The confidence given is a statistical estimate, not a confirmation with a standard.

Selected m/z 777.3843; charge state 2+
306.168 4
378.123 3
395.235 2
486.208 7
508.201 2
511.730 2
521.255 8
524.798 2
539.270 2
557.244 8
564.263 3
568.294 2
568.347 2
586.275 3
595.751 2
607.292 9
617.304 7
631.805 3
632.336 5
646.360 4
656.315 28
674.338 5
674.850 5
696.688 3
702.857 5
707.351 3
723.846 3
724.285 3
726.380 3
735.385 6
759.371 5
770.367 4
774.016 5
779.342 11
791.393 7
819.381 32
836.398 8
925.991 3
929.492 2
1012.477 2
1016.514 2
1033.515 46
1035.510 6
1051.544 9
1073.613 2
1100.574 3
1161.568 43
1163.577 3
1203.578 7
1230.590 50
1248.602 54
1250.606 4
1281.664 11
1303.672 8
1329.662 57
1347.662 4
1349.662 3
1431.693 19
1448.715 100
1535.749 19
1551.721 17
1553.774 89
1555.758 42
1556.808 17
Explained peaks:
306.17	y3
486.21	b4
521.26	y5
557.24	b5
656.32	b6
674.34	b11(2+)
735.39	y6
819.38	b7
1033.52	b8
1051.54	y9-NH3
1161.57	b9
1230.59	b10-H2O
1248.60	b10
1329.66	b11-H2O
1347.66	b11
1431.69	b12-NH3
1448.72	b12
Rank 1: NAYHAVYK(+86.04)QSVTS - 90%
Modifications: hydroxyisobutyrylation on K8; Chemical formula: C69H104N18O23; Precursor mass error: +1.2 ppm; Backbone bonds with an ion: 9 of 12; Protein match: Nck-associated protein 1 (Nckap1, P28660); Taxon: Mus musculus

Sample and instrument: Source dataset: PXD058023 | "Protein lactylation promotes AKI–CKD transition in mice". The sample originates from Mus musculus. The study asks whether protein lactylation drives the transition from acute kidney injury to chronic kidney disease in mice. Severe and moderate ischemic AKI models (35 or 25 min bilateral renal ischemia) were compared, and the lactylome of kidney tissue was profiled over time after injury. enzyme=trypsin. Tandem mass spectra were obtained on timsTOF Pro. Peaks come from MaxQuant's processed lists, in which most multiply charged fragments are given as 1+.